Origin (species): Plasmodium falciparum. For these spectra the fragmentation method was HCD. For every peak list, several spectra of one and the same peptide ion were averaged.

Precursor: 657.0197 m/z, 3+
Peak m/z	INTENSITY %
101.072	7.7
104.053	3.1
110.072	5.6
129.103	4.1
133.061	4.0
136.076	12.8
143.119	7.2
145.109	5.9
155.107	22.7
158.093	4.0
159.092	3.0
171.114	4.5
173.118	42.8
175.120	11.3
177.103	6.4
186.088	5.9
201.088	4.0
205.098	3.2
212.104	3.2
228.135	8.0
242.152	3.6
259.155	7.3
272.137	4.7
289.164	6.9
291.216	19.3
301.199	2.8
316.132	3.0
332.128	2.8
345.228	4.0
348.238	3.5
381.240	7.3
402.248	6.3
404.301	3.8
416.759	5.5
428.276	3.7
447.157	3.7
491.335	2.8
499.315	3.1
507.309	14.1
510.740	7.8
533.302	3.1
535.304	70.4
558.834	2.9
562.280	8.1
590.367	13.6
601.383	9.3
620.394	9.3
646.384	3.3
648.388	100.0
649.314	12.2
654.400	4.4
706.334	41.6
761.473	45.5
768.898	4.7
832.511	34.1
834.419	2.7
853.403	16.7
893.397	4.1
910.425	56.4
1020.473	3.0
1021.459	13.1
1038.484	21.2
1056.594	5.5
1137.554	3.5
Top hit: (itraq4)-NLYIIAVQGFGSC(cam)LNR
Confidence in the match: 99%
Molecular formula: C85[13C]3H141N24[15N]O24S
Intensity explained: 73%
Backbone bonds with an ion: 14 of 15
Residues the ladder does not order: L2-Y3
Fragment assignments:
ion	m/z
immonium Q	101.072
immonium Y	136.076
int. AV-CO	143.119
intact tag	145.109
y1-NH3	158.093
int. AV	171.114
y1	175.120
int. GF-CO	177.103
int. QG	186.088
int. GF	205.098
int. VQ	228.135
b1	259.155
y2-NH3	272.137
y2	289.164
y3	402.248
a3	507.309
y9-H2O++	510.740
b3	535.304
y4	562.280
a4	620.394
b4	648.388
y5	649.314
y6	706.334
b5	761.473
b6	832.511
y7	853.403
y8-NH3	893.397
y8	910.425
y9-H2O	1020.473
y9-NH3	1021.459
y9	1038.484
y10	1137.554